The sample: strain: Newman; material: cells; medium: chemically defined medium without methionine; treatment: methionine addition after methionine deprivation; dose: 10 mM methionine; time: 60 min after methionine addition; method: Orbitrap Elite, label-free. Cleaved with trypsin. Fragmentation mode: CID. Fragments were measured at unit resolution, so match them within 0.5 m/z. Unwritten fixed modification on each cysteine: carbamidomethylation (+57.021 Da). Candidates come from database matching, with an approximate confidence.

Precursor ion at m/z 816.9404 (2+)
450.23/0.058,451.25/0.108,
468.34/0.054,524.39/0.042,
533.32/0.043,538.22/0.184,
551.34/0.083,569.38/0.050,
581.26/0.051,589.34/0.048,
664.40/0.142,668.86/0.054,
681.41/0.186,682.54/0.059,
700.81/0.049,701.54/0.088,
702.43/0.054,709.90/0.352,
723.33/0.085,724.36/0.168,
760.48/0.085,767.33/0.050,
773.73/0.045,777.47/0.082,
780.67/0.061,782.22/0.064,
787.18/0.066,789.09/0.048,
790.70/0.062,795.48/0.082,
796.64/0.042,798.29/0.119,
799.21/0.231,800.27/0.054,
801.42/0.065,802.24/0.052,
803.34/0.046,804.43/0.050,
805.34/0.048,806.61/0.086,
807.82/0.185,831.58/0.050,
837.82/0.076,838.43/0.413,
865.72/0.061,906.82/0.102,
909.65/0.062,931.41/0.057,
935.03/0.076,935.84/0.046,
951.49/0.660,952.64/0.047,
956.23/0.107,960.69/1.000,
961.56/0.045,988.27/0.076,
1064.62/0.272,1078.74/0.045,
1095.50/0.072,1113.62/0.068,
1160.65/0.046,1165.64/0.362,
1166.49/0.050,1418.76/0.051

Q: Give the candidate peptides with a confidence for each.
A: LTGPVTILNWSFER, probability 0.99

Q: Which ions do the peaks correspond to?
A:
450.23,b5-H2O
451.25,y3
468.34,b5
538.22,y4
551.34,b6-H2O
569.38,b6
664.40,b7-H2O
681.41,y11²⁺
709.90,y12²⁺
724.36,y5
760.48,y13²⁺
777.47,b8-H2O
795.48,b8
796.64,b8 M+1
807.82,parent-H2O²⁺
838.43,y6
909.65,b9
951.49,y7
952.64,y7 M+1
1064.62,y8
1095.50,b10
1165.64,y9
1166.49,y9 M+1
1418.76,y12

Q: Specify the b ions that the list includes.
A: b5, b6, b8, b9 and b10.